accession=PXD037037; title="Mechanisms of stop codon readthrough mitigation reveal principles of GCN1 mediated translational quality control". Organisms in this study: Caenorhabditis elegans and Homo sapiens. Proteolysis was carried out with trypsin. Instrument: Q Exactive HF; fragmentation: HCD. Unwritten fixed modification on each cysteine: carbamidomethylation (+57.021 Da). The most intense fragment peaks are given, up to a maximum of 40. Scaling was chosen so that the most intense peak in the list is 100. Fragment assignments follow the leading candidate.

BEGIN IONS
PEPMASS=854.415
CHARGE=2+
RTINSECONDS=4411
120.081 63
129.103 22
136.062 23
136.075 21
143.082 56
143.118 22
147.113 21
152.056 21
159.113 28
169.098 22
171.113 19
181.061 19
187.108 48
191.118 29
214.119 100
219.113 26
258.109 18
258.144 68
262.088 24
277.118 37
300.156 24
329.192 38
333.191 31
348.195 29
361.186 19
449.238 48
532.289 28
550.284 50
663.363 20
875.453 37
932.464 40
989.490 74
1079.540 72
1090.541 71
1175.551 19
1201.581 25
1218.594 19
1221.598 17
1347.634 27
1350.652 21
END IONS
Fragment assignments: [(120.081, "immonium F"), (129.103, "y1-H2O"), (143.082, "b2"), (147.113, "y1"), (187.108, "y2-NH3"), (191.118, "internal AF-CO"), (214.119, "b3"), (219.113, "internal AF"), (258.109, "internal EQ"), (277.118, "internal FE"), (333.191, "a4"), (361.186, "b4"), (449.238, "y5"), (550.284, "y6"), (663.363, "y7"), (875.453, "y9"), (932.464, "y10"), (989.490, "y11"), (1090.541, "y12"), (1201.581, "y13-NH3"), (1218.594, "y13"), (1347.634, "y14")]
Possible identities: {"AAAFEQTGGPDLTTGSGK": "99%"}
Calculated monoisotopic mass: 1706.8111 Da
Cleavages seen: 12 of 17
Source protein: Uncharacterized protein ZK632.9 (ZK632.9, P34654)
Measured neutral mass: 1706.815 Da